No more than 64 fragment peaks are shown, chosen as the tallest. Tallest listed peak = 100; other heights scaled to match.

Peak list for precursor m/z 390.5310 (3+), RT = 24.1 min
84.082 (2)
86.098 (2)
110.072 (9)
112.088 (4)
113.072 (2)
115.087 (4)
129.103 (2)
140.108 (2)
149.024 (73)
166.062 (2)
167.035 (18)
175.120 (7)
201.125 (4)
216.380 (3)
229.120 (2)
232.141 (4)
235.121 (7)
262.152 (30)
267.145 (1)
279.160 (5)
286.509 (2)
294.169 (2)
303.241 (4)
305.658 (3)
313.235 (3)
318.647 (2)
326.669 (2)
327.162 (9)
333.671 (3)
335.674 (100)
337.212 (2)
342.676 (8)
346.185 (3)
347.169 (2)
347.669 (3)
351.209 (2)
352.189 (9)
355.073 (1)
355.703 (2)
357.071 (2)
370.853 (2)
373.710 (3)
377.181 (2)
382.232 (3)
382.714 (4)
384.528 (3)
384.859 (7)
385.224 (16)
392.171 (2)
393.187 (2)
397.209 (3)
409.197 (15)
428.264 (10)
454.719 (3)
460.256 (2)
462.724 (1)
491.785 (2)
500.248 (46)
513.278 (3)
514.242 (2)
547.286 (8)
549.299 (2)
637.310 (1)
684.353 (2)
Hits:
  DLRDHRDSR, probability 99%
Mods: none
Formula: C45H76N20O17
Theoretical neutral mass: 1168.5697 Da
Error: +1.2 ppm
Matched intensity: 57%
Cleavages seen: 8 of 8
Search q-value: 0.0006
Source protein: Nuclear receptor coactivator 5 (NCOA5, Q9HCD5)
Residues: 68-76
Precursor neutral mass: 1168.571 Da
Order taken from the database: none
Fragment matches: 86.098 imm. L/I, 110.072 imm. H, 112.088 imm. R-NH3, 175.120 y1, 201.125 a2, 229.120 b2, 262.152 y2, 267.145 y4(2+), 294.169 internal HR, 326.669 y5-H2O(2+), 327.162 y5-NH3(2+), 335.674 y5(2+), 352.189 y8(3+), 377.181 y3, 384.528 precursor-H2O(3+), 384.859 precursor-NH3(3+), 385.224 b3, 393.187 y6(2+), 397.209 b6(2+), 409.197 internal RDH, 454.719 b7(2+), 462.724 y7-NH3(2+), 500.248 b4, 637.310 b5

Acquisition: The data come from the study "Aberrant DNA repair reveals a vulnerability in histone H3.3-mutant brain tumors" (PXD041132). The sample is from Homo sapiens. Sample conditions: strain: U2OS; material: cells (histone gel bands from total extract). The enzyme used for digestion was trypsin. Spectra were acquired by HCD fragmentation; the instrument was Q Exactive HF.